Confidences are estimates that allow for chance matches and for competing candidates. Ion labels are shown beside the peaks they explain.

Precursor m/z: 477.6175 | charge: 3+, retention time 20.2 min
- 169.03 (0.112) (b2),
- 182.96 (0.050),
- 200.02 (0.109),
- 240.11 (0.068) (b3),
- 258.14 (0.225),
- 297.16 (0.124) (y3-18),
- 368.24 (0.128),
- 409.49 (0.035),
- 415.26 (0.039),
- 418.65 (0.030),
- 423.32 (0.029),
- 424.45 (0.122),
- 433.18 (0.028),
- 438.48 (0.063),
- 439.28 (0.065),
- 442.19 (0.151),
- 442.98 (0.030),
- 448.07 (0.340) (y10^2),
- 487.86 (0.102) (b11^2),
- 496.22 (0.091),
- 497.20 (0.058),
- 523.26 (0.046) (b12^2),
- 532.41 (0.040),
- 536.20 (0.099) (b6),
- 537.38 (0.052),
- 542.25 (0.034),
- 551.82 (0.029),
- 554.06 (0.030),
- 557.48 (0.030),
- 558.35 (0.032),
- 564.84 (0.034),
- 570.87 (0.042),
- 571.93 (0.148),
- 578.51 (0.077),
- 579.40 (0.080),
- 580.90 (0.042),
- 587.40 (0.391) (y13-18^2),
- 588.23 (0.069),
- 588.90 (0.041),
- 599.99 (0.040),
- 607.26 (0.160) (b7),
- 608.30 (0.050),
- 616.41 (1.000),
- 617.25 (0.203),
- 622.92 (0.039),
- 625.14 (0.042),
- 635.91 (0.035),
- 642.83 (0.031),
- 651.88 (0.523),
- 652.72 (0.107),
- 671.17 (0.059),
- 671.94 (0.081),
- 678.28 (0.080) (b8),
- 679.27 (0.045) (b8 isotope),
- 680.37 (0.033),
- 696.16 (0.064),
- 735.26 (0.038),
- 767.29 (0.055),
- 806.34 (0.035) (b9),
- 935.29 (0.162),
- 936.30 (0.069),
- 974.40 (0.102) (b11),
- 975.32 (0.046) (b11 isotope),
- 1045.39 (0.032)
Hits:
  APAAKPAAKPAAAKAP - 98%
Modifications: none
Bonds covered: 8 of 15
Protein's organism: Pseudomonas putida
Measured neutral mass: 1429.831 Da
Specificity: one end was not made by the enzyme
Residues the ladder does not order: A1-P2, A4-P6, P10-A11, A13-P16

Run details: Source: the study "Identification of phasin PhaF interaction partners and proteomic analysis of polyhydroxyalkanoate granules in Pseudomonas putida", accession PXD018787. This sample is of Pseudomonas putida KT2440 origin. Sample details: strain: KT2440; material: soluble cell lysate, Ni-Sepharose eluate; treatment: His6-PhaF bait pull-down; medium: M63 nitrogen-limited minimal medium with 15 mM sodium octanoate; time: 24 hours; extract: Ni-Sepharose affinity elution. The protein sample was treated with trypsin for digestion. Spectra were recorded on LTQ Orbitrap Velos using CID fragmentation. Low-resolution MS/MS; allow 0.5 m/z on fragment masses.